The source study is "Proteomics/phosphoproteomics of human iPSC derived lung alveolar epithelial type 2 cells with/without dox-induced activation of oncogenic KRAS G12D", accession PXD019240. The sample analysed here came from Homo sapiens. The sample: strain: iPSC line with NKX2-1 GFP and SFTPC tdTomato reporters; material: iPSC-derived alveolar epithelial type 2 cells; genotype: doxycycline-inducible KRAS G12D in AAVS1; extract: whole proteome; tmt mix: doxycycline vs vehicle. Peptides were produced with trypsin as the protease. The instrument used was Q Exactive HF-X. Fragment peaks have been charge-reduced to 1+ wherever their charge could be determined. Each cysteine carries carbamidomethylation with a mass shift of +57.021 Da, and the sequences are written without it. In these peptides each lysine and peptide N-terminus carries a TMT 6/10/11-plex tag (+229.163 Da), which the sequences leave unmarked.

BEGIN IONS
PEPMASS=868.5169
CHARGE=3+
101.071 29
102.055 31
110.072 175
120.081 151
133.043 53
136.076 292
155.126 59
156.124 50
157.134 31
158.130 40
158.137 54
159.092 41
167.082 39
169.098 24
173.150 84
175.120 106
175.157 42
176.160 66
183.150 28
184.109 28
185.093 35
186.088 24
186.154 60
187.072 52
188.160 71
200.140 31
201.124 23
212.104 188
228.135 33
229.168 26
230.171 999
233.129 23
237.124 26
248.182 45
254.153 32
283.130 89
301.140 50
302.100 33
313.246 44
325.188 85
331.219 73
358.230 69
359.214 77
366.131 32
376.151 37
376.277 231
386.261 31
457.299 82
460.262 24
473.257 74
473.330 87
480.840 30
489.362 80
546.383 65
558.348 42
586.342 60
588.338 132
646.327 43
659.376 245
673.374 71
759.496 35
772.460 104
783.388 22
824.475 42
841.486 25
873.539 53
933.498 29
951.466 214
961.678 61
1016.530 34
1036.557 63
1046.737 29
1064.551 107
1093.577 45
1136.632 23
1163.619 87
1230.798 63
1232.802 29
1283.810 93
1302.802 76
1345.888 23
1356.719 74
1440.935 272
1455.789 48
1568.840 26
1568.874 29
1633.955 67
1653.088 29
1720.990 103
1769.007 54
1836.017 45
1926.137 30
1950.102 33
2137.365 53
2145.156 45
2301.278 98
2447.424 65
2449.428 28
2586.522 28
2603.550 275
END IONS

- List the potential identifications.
  ENLSYDLVPLKNGGVGIK
Confidence: secure
Other possibilities: none

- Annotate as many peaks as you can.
  102.055 is imm(E) | 136.076 is imm(Y) | 230.171 is intact tag | 331.219 is a(1) | 359.214 is b(1) | 366.131 is SYD internal | 376.277 is y(1) | 473.257 is b(2) | 489.362 is y(2) | 546.383 is y(3) | 558.348 is a(3) | 586.342 is b(3) | 673.374 is b(4) | 759.496 is y(6) | 873.539 is y(7) | 951.466 is b(6) | 1036.557 is a(7) | 1064.551 is b(7) | 1163.619 is b(8) | 1230.798 is y(8) | 1356.719 is b(10)-NH3 | 1440.935 is y(10) | 1653.088 is y(12) | 2603.550 is precursor

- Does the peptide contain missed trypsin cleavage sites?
  Yes: after K11 (1 in all).

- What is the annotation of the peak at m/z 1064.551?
  The peak at m/z 1064.551 is b(7): the first 7 residues (ENLSYDL), charge 1+.